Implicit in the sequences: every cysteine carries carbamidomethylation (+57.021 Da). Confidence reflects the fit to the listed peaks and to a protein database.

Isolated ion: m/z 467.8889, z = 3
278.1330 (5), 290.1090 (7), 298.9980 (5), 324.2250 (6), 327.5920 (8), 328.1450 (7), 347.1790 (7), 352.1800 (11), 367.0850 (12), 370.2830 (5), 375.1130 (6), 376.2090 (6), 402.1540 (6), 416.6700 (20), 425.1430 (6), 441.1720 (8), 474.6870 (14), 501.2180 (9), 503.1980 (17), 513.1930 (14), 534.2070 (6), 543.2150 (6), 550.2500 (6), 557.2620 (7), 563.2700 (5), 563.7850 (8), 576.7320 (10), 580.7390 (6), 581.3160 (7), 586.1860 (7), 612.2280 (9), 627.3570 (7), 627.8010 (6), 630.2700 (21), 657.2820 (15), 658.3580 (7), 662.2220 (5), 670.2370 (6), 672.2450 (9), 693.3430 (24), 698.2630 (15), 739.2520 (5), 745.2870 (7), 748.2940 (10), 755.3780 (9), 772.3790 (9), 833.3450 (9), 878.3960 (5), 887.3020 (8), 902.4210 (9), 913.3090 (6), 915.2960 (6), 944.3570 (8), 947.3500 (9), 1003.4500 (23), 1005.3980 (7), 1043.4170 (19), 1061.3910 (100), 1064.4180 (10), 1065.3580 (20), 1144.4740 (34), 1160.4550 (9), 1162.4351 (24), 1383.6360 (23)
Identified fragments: b3-NH3 (324.2250), int. GDSD (375.1130), y7++ (416.6700), y4 (501.2180), y11++ (580.7390), y5 (630.2700), y6 (745.2870), b8 (772.3790), y8 (947.3500), y10 (1061.3910), y11 (1160.4550)
Possible peptides:
1. KLVGGDSDEHGCK: 0.99
Elemental formula: C56H92N18O22S; Calculated mass: 1400.6354 Da; Intensity explained: 27%; Backbone bonds with an ion: 7 of 12; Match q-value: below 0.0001; Protein match: Lipoprotein (SAMN05444388_105190, A0A1M5P0G1); Position in protein: 35-47; Organism: Flavobacterium johnsoniae; Measured neutral mass: 1400.645 Da; Order taken from the database: K1-L2, H10-K13

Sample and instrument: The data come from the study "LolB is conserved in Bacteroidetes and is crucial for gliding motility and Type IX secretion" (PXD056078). The biological material was derived from Flavobacterium johnsoniae. The protease here was trypsin. What were the spectra measured on? timsTOF Pro.